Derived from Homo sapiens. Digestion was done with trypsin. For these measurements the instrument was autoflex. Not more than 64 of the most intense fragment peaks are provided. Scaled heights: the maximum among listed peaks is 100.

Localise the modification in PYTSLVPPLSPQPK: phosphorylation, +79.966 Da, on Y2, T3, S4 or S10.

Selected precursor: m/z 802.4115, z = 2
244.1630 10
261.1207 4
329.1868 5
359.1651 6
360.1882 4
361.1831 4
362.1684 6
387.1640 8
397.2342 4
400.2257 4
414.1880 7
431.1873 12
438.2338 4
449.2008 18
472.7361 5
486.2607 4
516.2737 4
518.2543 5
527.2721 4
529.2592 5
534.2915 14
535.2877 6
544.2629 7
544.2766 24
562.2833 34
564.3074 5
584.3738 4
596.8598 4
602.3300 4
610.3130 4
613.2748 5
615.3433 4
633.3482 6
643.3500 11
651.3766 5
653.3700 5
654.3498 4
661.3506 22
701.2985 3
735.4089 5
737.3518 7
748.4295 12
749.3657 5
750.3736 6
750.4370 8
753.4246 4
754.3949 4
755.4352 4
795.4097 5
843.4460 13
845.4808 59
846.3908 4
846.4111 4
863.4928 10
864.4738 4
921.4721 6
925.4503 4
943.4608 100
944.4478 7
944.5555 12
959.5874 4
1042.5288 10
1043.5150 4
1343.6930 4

S10 fits b5 at 562.2833, b6 at 661.3506 and y8 at 943.4608; the alternative, S4, fails to. Looking at b5 at 562.2833, b6 at 661.3506 and y8 at 943.4608, the match is with S10, not with T3. Looking at b5 at 562.2833, b6 at 661.3506 and y8 at 943.4608, the match is with S10, not with Y2. PYTSLVPPLS(ph)PQPK, with S10 as the site.

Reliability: very strong, 99%
Annotated peaks:
y8: 943.46
y8-H3PO4: 845.48
b5: 562.28
b5-H2O: 544.28
b6: 661.35
b4: 449.20
a5: 534.29
y9-H3PO4: 944.56
b4-H2O: 431.19
y7-H3PO4: 748.43
b6-H2O: 643.35
y9: 1042.53
y2: 244.16
b3: 362.17
y6: 749.37
y6-H3PO4: 651.38
y12: 1343.69
precursor-H3PO4^2: 753.42
b2: 261.12
y8-H2O: 925.45
y7: 846.41